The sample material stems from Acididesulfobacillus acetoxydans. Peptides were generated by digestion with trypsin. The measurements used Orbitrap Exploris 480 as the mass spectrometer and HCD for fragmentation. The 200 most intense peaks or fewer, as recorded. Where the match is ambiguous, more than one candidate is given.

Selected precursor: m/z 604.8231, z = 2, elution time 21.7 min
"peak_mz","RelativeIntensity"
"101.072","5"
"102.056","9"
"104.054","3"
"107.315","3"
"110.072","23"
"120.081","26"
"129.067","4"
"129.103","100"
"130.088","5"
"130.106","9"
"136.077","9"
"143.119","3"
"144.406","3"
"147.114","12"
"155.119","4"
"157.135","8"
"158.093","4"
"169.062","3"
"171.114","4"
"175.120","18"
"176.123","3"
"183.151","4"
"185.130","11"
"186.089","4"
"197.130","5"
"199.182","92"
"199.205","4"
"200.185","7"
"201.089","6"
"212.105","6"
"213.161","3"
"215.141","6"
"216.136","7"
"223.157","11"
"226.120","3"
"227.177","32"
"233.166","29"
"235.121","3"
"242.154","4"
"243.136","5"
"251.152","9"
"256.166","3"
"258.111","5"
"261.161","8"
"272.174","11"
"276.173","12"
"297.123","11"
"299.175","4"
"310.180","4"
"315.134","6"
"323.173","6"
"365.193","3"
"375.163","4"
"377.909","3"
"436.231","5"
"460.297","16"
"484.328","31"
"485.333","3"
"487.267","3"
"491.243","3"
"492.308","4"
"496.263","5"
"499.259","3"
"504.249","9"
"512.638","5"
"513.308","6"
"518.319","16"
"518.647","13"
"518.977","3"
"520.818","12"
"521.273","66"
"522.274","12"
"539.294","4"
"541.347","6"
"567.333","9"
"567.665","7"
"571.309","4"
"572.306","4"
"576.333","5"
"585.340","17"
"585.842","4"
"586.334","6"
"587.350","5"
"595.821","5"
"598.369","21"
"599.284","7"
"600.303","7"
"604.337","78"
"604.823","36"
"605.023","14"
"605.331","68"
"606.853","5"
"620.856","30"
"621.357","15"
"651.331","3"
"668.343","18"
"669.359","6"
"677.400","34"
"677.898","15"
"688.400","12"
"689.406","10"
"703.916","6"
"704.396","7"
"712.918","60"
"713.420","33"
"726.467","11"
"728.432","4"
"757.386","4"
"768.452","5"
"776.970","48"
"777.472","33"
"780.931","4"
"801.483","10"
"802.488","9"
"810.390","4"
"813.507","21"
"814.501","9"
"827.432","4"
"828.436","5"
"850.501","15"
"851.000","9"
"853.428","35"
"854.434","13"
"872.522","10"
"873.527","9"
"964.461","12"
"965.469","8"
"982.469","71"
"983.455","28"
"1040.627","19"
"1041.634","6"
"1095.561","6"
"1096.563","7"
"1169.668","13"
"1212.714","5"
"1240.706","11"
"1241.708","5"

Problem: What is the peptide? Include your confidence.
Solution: LIEGQFPNYK
Est. probability: 99%

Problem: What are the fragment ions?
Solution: 147.114: y1; 310.180: y2; 521.273: y4; 668.343: y5; 853.428: y7; 982.469: y8; 1095.561: y9; 227.177: b2; 129.103: y1-H2O; 130.088: y1-NH3; 504.249: y4-NH3; 964.461: y8-H2O; 199.182: a2; 595.821: precursor-H2O²⁺; 604.823: precursor²⁺; 297.123: internal EGQ-H2O; 315.134: internal EGQ; 101.072: imm. Q; 102.056: imm. E; 120.081: imm. F; 136.077: imm. Y; 130.106: y1-H2O iso1; 200.185: a2 iso1; 522.274: y4 iso1; 854.434: y7 iso1; 965.469: y8-H2O iso1; 1096.563: y9 iso1
Probably mixed in: IFKAIAEGGLSKNPVLR/3 at m/z 605.03, with 175.120: y1; 261.161: b2; 460.297: b4; 484.328: y4; 598.369: y5; 726.467: y6; 1040.627: y10; 1169.668: y11; 1240.706: y12